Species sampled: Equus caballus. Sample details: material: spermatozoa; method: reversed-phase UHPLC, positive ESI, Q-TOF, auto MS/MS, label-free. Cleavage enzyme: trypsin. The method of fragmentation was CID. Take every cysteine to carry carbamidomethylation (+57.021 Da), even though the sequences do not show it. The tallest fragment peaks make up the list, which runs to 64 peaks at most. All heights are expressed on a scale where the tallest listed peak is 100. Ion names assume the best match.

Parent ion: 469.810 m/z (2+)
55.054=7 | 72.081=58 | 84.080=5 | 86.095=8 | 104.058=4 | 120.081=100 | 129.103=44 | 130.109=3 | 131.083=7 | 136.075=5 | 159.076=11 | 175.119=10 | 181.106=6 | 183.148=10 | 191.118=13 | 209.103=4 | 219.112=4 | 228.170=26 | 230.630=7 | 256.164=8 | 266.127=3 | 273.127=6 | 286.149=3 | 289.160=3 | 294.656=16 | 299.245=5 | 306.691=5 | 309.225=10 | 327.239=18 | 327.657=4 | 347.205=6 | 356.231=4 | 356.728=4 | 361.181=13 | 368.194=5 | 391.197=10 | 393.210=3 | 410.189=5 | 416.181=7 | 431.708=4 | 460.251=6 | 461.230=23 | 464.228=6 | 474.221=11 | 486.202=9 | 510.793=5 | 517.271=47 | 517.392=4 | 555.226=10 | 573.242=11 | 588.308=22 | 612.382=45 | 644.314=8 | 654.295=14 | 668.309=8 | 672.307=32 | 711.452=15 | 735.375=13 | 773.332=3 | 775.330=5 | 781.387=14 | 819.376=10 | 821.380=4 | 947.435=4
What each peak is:
immonium V 72.081
y5 612.382
b2 228.170
b3 327.239
y6 711.452
y1 175.119
b3-H2O 309.225
immonium L/I 86.095
y5++ 306.691
a3 299.245
immonium K-NH3 84.080
y6++ 356.231
y2 289.160
Suggested sequence: VKVPILNR
Certainty: 0.90
Mods: none | Bond coverage: 4 of 7 | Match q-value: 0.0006 | Protein: Sperm microtubule inner protein 9 (SPMIP9, F6RUV4) | Location: 164-171 | Organism: Equus caballus | Precursor neutral mass: 937.605 Da